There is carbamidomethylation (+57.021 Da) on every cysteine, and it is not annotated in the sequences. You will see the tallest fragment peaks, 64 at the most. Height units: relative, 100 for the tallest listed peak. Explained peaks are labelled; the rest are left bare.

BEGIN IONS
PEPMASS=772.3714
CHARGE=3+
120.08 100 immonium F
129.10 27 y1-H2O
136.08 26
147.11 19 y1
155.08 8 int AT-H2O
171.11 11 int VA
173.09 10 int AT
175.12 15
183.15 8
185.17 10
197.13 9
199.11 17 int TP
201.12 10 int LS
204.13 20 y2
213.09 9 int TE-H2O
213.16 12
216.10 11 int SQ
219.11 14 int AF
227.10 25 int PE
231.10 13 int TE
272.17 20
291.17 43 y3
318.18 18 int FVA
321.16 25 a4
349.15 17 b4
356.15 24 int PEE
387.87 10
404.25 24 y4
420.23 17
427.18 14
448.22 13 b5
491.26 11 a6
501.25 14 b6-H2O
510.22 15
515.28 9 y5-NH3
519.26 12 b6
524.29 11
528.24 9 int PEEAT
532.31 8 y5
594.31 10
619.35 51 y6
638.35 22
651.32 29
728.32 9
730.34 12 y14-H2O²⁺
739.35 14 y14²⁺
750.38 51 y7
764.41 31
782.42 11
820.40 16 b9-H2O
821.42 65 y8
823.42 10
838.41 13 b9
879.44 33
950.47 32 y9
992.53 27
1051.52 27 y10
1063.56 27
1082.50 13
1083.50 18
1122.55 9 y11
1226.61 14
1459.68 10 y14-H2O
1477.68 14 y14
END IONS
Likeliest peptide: GSGFVAFATPEEATEAMSQLSGK, near certain, 99%
Modified residues: none
Precursor error: +5.9 ppm
Bonds covered: 15 of 22
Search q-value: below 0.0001
Measured neutral mass: 2314.092 Da
Residues whose order the peaks leave open: G1-F4, F7-T9, P10-E12

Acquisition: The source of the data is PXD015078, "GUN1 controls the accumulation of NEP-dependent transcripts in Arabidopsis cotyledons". Taxon: Arabidopsis thaliana. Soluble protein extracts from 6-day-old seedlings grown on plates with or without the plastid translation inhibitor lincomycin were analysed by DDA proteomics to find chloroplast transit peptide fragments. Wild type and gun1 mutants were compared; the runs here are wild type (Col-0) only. Sample details: strain: Col-0; genotype: wild type; material: seedlings (cotyledons); treatment: lincomycin; time: 6 days after sowing; extract: soluble protein fraction. The peptides result from digestion with trypsin. The mass spectrometer was Q Exactive.